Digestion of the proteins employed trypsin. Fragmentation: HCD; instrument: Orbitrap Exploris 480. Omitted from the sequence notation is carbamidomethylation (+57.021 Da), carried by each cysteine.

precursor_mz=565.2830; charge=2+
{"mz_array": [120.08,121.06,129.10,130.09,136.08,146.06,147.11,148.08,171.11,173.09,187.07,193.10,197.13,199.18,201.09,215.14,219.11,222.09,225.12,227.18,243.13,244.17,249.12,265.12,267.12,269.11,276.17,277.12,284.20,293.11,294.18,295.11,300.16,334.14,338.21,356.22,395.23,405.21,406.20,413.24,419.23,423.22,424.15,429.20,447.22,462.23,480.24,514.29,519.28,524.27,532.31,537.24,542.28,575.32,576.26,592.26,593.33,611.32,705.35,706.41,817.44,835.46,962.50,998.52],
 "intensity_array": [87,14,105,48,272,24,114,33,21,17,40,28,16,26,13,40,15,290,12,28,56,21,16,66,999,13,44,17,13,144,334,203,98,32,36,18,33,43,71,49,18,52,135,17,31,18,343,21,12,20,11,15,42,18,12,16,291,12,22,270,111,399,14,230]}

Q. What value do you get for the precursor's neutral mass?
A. 1128.551 Da; that is (m/z − 1.00728) times 2.

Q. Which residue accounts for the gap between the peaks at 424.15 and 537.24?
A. They sit 113.09 apart, and that matches leucine or isoleucine (L/I) (residue mass 113.08).

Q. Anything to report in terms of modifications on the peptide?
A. Nope.

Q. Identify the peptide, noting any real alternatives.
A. MYELLGEFK (99%)

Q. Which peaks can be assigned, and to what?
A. 147.11 = y_1, 294.18 = y_2, 423.22 = y_3, 480.24 = y_4, 593.33 = y_5, 706.41 = y_6, 835.46 = y_7, 998.52 = y_8, 295.11 = b_2, 424.15 = b_3, 537.24 = b_4, 129.10 = y_1-H2O, 130.09 = y_1-NH3, 276.17 = y_2-H2O, 405.21 = y_3-H2O, 406.20 = y_3-NH3, 462.23 = y_4-H2O, 575.32 = y_5-H2O, 817.44 = y_7-H2O, 267.12 = a_2, 171.11 = int. LG, 187.07 = int. GE, 199.18 = int. LL-CO, 215.14 = int. EL-CO, 225.12 = int. EL-H2O, 227.18 = int. LL, 243.13 = int. EL, 249.12 = int. EF-CO, 265.12 = int. YE-CO, 277.12 = int. EF, 284.20 = int. LLG, 293.11 = int. YE, 300.16 = int. LGE, 334.14 = int. GEF, 338.21 = int. ELL-H2O, 356.22 = int. ELL, 413.24 = int. ELLG, 447.22 = int. LGEF, 519.28 = int. YELL, 120.08 = immonium F, 136.08 = immonium Y

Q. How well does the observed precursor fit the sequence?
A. We calculate m/z 565.2835, so the error is -1.0 ppm.

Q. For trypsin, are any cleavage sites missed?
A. Count: 0.

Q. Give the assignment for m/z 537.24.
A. That peak, m/z 537.24, is b_4: the first 4 residues (MYEL), charge 1+.

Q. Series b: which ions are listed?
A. b2, b3 and b4.